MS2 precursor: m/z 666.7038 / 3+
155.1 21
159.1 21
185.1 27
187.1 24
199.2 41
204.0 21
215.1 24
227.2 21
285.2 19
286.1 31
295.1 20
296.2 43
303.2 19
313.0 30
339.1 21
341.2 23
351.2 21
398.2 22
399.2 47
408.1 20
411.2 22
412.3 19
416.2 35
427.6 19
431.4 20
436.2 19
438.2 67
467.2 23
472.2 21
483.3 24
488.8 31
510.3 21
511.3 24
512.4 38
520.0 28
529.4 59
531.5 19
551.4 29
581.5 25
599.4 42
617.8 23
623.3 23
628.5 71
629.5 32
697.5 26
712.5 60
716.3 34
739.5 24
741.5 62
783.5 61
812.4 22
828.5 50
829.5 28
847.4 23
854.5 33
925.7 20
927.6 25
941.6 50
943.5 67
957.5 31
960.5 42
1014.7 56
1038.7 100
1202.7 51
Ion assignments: 155.1 is y1, 286.1 is y2, 399.2 is y3, 512.4 is y4, 599.4 is y5, 712.5 is y6, 783.5 is y7, 943.5 is y8, 1014.7 is y9, 1202.7 is y11, 215.1 is b2, 697.5 is b8, 427.6 is b10^2, 581.5 is y5-18, 296.2 is b3-18, 551.4 is b6-18, 187.1 is a2
Rank 1: ITVVGVGAVGMAC(+57.02)AISILMK(+8.01), probability 99%
Calculated monoisotopic mass: 1997.0967 Da | Cleavages seen: 13 of 19 | Protein's organism: Homo sapiens | Precursor neutral mass: 1997.090 Da | Order not shown by the fragments: I1-T2, V3-A8

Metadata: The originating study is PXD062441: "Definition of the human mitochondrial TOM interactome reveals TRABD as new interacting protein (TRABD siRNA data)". In terms of species, the sample is from Homo sapiens. Conditions of this sample: strain: HEK293 Flp-In T-REx; material: whole cell lysate; medium: SILAC DMEM high glucose with 10% dialyzed FBS; time: 72 h after siRNA transfection; silac mix: TRABD siRNA versus non-targeting siRNA. The digest was prepared with trypsin. Fragmentation by HCD; spectra measured on Orbitrap Ascend. Low-resolution MS/MS; allow 0.5 m/z on fragment masses.